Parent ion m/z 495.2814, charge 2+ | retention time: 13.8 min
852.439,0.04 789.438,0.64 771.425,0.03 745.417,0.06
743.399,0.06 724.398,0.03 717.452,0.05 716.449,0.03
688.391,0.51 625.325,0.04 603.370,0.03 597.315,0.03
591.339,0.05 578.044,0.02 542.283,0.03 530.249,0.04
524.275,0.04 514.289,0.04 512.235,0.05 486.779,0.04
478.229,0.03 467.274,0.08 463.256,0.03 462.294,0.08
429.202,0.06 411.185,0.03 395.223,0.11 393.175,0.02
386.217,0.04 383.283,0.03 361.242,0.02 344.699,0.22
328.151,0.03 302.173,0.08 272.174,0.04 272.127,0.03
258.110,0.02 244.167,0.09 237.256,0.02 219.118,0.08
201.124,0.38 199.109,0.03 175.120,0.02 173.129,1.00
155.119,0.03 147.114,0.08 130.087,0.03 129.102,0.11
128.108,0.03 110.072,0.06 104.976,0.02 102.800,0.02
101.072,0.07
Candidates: {"TVTPETTIK": 0.99}
Modified residues: none
Calculated mass: 988.5441 Da
Share of listed intensity explained: 72%
Cleavages seen: 6 of 8
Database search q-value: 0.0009
Protein match: tRNA nucleotidyltransferase (CCA-adding enzyme) (SAMN02745219_01993, A0A1M6HEQ0)
Residues: 320-328
Fragment matches: 147.114 [y1 +K], 361.242 [y3 +TI], 462.294 [y4 +T], 591.339 [y5 +E], 688.391 [y6 +P], 344.699 [y6²⁺], 789.438 [y7 +T], 395.223 [y7²⁺], 201.124 [b2 +TV], 302.173 [b3 +T], 129.102 [y1-H2O], 130.087 [y1-NH3], 771.425 [y7-H2O], 386.217 [y7-H2O²⁺], 173.129 [a2], 199.109 [internal-TP], 328.151 [internal-TPE], 429.202 [internal-TPET], 542.283 [internal-PETTI]

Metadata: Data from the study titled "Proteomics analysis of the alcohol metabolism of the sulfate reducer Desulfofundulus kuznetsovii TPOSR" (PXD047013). Species of origin: Desulfofundulus sp. TPOSR. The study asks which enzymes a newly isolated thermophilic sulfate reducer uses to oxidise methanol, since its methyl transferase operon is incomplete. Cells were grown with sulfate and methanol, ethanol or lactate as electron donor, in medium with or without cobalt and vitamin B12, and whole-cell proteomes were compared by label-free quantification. Sample details: strain: TPOSR (DSM 110707); genome: GCF_011393055.1; material: cells; treatment: lactate (20 mM) as electron donor; time: mid-exponential phase. Proteins were cut into peptides with trypsin. Peptides were fragmented with HCD and the spectra were recorded on Orbitrap Exploris 480.